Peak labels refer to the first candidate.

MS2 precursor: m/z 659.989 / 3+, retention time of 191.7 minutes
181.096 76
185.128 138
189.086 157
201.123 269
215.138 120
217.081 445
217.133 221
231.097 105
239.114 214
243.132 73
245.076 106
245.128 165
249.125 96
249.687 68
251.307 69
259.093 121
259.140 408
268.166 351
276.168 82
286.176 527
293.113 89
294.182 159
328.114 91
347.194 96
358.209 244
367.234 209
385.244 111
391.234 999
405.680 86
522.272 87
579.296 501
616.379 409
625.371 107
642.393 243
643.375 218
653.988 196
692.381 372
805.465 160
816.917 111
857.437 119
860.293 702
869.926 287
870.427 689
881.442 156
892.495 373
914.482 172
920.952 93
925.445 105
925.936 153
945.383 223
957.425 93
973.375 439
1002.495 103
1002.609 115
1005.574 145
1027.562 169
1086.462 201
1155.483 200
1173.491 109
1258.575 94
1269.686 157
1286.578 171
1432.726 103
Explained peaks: 294.182 = y2 +FK | 391.234 = y3 +P | 522.272 = y4 +M | 579.296 = y5 +G | 692.381 = y6 +L | 805.465 = y7 +L | 892.495 = y8 +S | 1005.574 = y9 +L | 1269.686 = y11 +E(na)L | 816.917 = y14++ +EAY | 881.442 = y15++ +E | 217.081 = b2 +TD | 860.293 = b7 | 973.375 = b8 +L | 1086.462 = b9 +L | 1173.491 = b10 +S | 1286.578 = b11 +L | 328.114 = b3-H2O | 1155.483 = b10-H2O | 189.086 = a2 | 945.383 = a8 | 1258.575 = a11 | 653.988 = precursor-H2O+++ | 201.123 = int. LS | 217.133 = int. PF-CO | 231.097 = int. EE-CO | 245.076 = int. DE | 245.128 = int. PF | 259.093 = int. EE
Best candidate: TDEEAYELLSLLGMPFK with a sodium ion in place of a proton (+21.982 Da); the site is not settled
Confidence: probable
From protein: Large ribosomal subunit protein uL5 (rplE, Q8KAI4) | Position in protein: 163-179 | Measured neutral mass: 1976.945 Da

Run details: Source organism: Chlorobaculum tepidum TLS. The sample: material: whole cell lysate; time: 20 hours post incubation. Digest: trypsin. Peptide fragmentation: HCD.